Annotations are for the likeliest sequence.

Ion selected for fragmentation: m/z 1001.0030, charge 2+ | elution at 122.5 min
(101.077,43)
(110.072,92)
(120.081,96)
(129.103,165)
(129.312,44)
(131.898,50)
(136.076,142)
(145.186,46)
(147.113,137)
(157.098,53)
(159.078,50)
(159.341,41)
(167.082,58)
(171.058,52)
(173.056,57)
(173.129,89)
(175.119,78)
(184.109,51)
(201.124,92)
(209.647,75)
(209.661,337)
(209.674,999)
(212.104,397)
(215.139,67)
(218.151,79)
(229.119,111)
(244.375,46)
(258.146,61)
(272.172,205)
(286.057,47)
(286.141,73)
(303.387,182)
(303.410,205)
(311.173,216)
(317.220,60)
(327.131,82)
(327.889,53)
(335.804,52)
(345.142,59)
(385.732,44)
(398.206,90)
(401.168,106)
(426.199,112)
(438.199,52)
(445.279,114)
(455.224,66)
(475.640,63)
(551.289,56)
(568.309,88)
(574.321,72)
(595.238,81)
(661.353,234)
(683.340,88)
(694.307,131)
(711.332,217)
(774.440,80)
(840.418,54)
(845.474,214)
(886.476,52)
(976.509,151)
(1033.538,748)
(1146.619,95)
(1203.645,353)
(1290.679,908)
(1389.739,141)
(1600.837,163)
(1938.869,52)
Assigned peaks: y1-H2O 129.103 | y1 147.113 | b2 173.056 | PN-CO internal 184.109 | y2-NH3 201.124 | PN internal 212.104 | y2 218.151 | DI internal 229.119 | a3 258.146 | b3 286.141 | PNV internal 311.173 | y3 317.220 | DPN internal 327.131 | SEQ internal 345.142 | PNVS internal 398.206 | b4 401.168 | DPNV internal 426.199 | y4 445.279 | PNVSG internal 455.224 | PNVSGI internal 568.309 | y5 574.321 | b6-NH3 595.238 | y6 661.353 | a7 683.340 | b7-NH3 694.307 | b7 711.332 | y7 774.440 | y8 845.474 | y9 976.509 | y10 1033.538 | y11 1146.619 | y12 1203.645 | y13 1290.679 | y14 1389.739 | y16 1600.837
Proposed sequence: GDIDPNVSGIGMAISEQVAK, very strong, 99%
Monoisotopic mass: 1999.9885 Da; Share of listed intensity explained: 62%; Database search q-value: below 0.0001; Precursor neutral mass: 1999.991 Da

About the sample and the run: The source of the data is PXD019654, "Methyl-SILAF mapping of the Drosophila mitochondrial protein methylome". organism=Drosophila melanogaster. For digestion, trypsin was used. Fragment ions were generated by HCD.